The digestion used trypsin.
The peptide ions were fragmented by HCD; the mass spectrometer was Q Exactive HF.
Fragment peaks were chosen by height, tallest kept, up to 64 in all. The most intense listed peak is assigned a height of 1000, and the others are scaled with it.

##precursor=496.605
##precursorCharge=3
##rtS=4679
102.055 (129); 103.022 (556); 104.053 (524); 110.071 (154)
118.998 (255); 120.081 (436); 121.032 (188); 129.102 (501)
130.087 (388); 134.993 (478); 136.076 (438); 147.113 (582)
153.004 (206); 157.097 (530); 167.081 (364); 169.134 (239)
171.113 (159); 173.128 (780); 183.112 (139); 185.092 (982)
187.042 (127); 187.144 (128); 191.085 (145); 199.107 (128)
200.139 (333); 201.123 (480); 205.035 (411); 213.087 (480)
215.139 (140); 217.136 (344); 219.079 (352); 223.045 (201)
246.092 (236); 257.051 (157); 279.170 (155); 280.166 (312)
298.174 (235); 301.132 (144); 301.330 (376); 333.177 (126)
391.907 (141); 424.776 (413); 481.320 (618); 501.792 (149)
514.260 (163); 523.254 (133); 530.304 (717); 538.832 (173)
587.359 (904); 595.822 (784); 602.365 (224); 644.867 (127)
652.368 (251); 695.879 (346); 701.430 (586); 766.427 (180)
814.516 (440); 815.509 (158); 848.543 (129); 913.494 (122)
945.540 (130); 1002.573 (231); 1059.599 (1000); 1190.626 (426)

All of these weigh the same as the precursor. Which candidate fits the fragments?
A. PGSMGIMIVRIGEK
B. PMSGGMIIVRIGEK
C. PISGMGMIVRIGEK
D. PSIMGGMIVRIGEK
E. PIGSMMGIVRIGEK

D fits best. Totals of matched b and y ions: 7 for A, 6 for B, 12 for C, 16 for D and 8 for E.

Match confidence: very high, 99%
Fragment assignments:
E immonium 102.055
M immonium 104.053
y1-H2O 129.102
y1-NH3 130.087
y1 147.113
a2 157.097
b2-H2O 167.081
internal IG 171.113
internal SI-CO 173.128
internal SI-H2O 183.112
b2 185.092
internal SI 201.123
internal MGG 246.092
b3-H2O 280.166
b3 298.174
y3 333.177
y9²⁺ 501.792
y10²⁺ 530.304
y11²⁺ 595.822
y5 602.365
y12²⁺ 652.368
y13²⁺ 695.879
y6 701.430
y7 814.516
y8 945.540
y9 1002.573
y10 1059.599
y11 1190.626